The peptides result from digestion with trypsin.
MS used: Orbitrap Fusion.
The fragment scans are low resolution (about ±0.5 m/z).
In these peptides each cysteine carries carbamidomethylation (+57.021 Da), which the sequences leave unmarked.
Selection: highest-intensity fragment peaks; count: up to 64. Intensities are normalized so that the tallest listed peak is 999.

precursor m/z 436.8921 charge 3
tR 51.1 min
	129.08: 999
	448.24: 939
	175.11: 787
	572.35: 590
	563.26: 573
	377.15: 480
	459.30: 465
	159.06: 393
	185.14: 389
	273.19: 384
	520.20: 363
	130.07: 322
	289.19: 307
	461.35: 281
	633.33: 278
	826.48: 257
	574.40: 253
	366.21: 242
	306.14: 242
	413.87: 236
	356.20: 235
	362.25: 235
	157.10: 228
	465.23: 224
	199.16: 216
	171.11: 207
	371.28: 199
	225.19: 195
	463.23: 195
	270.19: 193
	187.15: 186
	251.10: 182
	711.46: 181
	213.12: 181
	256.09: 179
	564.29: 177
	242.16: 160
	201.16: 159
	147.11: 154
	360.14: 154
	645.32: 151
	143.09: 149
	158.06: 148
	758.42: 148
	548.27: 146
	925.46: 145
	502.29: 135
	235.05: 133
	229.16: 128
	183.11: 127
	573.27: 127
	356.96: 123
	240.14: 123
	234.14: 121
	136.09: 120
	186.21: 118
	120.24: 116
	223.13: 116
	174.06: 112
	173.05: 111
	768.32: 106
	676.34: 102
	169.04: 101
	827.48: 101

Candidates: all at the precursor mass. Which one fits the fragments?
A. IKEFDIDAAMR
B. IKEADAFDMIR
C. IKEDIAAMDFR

(A)
In terms of matched b and y ions, the counts are 11 for A, 5 for B and 4 for C.

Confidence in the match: 99%
What each peak is: y1-H2O 157.10, y1 175.11, b2-NH3 225.19, b2 242.16, y2 306.14, y3-NH3 360.14, b3 371.28, y3 377.15, y4 448.24, b9^2+ 502.29, y5 563.26, y5 iso1 564.29, b5 633.33, y6 676.34